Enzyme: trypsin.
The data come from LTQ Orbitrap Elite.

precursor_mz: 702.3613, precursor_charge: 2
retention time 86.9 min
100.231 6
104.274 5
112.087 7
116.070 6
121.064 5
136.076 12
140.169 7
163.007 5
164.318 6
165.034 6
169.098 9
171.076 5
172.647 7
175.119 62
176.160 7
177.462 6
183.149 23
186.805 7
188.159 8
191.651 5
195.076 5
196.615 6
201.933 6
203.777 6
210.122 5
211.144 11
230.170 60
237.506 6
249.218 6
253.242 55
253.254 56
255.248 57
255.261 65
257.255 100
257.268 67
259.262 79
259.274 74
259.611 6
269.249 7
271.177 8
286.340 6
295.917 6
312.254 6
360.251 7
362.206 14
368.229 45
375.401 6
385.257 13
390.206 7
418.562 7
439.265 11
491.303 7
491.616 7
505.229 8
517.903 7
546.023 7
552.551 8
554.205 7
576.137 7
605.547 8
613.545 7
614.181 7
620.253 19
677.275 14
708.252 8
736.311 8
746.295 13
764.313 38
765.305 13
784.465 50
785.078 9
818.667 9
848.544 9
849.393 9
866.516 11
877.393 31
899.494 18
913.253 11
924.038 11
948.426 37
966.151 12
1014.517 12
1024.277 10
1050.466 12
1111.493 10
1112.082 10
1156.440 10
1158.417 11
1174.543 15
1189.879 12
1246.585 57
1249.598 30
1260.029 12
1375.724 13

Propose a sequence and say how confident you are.
(+229.16)-C(+57.02)DDGSLAAPIR
Confidence: secure, 99%
Competing matches: nothing close

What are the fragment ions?
y1+ at 175.119 | cleaved tag at 230.170 | y8+ at 784.465 | y3-NH3+ at 368.229 | b5+ at 764.313 | b7+ at 948.426 | b6+ at 877.393 | b3+ at 620.253 | y9+ at 899.494 | a1+ at 362.206 | b4+ at 677.275 | y3+ at 385.257 | b5-H2O+ at 746.295 | y10+ at 1014.517 | y4-NH3+ at 439.265 | a6+ at 849.393 | y2-NH3+ at 271.177 | b2+ at 505.229 | a5+ at 736.311 | b1+ at 390.206 | imm. R-NH3 at 112.087

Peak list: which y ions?
y1, y3, y8, y9 and y10.